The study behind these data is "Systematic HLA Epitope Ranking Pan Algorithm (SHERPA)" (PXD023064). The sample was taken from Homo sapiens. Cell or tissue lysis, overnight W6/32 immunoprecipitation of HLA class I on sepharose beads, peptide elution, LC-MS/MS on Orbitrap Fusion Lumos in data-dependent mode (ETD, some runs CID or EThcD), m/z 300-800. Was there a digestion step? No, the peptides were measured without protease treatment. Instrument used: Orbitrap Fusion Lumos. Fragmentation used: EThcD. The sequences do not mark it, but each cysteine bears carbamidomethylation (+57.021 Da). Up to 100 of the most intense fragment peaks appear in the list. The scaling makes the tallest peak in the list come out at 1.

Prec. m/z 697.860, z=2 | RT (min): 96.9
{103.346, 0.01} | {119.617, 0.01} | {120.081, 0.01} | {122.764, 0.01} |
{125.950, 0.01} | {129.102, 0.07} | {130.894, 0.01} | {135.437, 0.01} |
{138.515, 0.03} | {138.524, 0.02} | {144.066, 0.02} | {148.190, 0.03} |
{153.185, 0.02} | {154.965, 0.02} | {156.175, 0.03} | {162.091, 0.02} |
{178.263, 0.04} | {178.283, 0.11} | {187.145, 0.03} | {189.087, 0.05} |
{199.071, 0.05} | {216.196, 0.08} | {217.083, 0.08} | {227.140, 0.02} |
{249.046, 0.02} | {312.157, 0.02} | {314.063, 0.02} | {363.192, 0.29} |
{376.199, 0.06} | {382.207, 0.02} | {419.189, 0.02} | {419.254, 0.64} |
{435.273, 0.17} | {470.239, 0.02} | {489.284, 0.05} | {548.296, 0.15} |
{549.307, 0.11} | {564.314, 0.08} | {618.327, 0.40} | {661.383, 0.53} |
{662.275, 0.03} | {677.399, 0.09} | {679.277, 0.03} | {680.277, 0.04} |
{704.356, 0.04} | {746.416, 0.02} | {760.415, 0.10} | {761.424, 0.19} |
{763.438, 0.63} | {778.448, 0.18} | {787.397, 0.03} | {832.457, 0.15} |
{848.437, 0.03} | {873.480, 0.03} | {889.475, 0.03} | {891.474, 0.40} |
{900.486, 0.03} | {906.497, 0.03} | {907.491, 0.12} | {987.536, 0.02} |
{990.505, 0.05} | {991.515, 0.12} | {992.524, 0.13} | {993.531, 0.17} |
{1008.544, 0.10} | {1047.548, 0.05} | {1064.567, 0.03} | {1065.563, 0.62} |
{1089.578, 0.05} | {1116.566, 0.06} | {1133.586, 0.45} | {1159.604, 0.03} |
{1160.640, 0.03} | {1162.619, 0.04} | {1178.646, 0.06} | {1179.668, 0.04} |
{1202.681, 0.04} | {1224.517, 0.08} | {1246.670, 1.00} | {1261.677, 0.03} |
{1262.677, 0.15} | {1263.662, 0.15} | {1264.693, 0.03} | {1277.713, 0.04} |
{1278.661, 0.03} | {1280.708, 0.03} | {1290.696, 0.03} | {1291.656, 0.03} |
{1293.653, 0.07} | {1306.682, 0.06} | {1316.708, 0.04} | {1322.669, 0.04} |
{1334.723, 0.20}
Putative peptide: DTIGTETLERLF (prob. 99%)
Mods: none; Explained intensity: 69%; Cleavages seen: 11 of 11; Measured neutral mass: 1393.705 Da; Order not shown by the fragments: none
Annotation: 435.273 is y3; 564.314 is y4; 677.399 is y5; 778.448 is y6; 907.491 is y7; 1008.544 is y8; 1065.563 is y9; 1178.646 is y10; 419.254 is z3; 548.296 is z4; 661.383 is z5; 891.474 is z7; 992.524 is z8; 1162.619 is z10; 1263.662 is z11; 217.083 is b2; 1116.566 is b10; 848.437 is c8; 1133.586 is c10; 1246.670 is c11; 761.424 is y6-17; 889.475 is y7-18; 991.515 is y8-17; 1047.548 is y9-18; 1160.640 is y10-18; 1261.677 is y11-18; 1262.677 is y11-17; 549.307 is z4+1; 763.438 is z6+1; 993.531 is z8+1; 199.071 is b2-18; 312.157 is b3-18; 189.087 is a2; 120.081 is Imm-F